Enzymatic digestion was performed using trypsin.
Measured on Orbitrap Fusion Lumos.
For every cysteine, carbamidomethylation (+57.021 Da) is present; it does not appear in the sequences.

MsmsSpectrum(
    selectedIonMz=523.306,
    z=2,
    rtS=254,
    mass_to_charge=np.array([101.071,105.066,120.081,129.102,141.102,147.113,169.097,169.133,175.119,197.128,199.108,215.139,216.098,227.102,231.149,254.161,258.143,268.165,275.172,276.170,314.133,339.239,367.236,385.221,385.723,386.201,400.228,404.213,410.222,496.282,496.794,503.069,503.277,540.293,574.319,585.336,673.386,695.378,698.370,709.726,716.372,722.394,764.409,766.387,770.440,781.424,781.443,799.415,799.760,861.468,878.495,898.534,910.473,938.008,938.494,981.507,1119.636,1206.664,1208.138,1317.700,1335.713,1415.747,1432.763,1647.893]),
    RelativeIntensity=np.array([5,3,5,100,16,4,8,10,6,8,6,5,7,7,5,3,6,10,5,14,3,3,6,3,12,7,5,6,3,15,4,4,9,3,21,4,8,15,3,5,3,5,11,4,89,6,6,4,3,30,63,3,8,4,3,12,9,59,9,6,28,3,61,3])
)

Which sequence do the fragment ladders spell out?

Neutral mass 1044.597 Da (precursor m/z 523.306, 2+).

The y ions, taken from the C-terminus, build up from water plus a proton (19.018):
y1 147.113: +128.095 = K
y2 275.172: +128.059 = Q
y3 404.213: +129.041 = E
y4 503.277: +99.064 = V
y5 574.319: +71.042 = A
y6 673.386: +99.067 = V
y7 770.440: +97.054 = P
y8 898.534: +128.094 = K
From the end of the y ladder to the whole peptide (MH+): 147.07 = F

The matching sequence is FKPVAVEQK, which has a calculated mass of 1044.597 Da.

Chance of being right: 99%
Peak labels: y1 (147.113), y2 (275.172), y3 (404.213), y4 (503.277), y5 (574.319), y6 (673.386), y7 (770.440), y7++ (385.723), y8 (898.534), b2 (276.170), y1-H2O (129.102), y2-NH3 (258.143), y3-H2O (386.201), internal PVA (268.165), internal PVAV (367.236), imm. Q (101.071), imm. F (120.081)